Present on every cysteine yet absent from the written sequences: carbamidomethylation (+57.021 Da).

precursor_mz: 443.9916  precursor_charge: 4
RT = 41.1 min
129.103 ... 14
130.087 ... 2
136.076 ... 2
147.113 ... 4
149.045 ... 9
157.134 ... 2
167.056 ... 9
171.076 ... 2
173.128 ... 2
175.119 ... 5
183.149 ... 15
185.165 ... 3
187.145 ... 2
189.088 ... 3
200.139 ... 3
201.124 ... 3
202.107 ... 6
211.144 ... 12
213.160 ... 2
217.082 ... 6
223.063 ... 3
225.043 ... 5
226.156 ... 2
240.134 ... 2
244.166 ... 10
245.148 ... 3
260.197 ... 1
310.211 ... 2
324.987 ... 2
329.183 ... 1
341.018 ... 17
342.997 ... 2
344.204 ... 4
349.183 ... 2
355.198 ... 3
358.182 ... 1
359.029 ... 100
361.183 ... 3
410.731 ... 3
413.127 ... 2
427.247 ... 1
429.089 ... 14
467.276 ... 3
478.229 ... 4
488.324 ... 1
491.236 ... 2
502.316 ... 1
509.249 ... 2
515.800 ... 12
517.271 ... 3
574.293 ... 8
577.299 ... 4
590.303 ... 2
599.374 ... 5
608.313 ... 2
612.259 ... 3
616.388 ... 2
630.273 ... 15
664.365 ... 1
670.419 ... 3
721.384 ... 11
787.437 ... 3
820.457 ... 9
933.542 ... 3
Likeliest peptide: AKEEGDLPLVGYKEPK (firm)
Mods: none | Chemical formula: C80H129N19O26 | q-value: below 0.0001 | Protein's organism: Ectocarpus siliculosus | Observed mass: 1771.937 Da | Residues the ladder does not order: A1-K2, E4-D6, Y12-E14
Peak annotations:
147.11,y1
244.17,y2
664.37,y5
721.38,y6
820.46,y7
410.73,y7 2+
933.54,y8
467.28,y8 2+
515.80,y9 2+
344.20,y9 3+
200.14,b2
329.18,b3
630.27,b6
129.10,y1-H2O
130.09,y1-NH3
226.16,y2-H2O
355.20,y3-H2O
612.26,b6-H2O
310.21,internal PLV
478.23,internal GYKE
136.08,Imm-Y
Further peaks fit a co-eluting peptide: AHGGVSVFGGVGER (3+, m/z 443.56): y1 175.12, y3 361.18, b6 509.25, y5 517.27, y6 574.29, b7 608.31

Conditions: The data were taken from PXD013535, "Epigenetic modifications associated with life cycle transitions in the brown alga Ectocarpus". The biological material was derived from Ectocarpus siliculosus. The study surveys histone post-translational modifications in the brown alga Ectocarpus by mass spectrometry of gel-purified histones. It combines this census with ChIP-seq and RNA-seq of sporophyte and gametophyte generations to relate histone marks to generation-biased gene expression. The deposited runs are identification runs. Experimental condition: strain: Ec32; material: histones from isolated nuclei; extract: acid-extracted histones, SDS-PAGE gel band, protease digest. Proteins were proteolysed with trypsin. Acquisition: HCD on Q Exactive HF-X.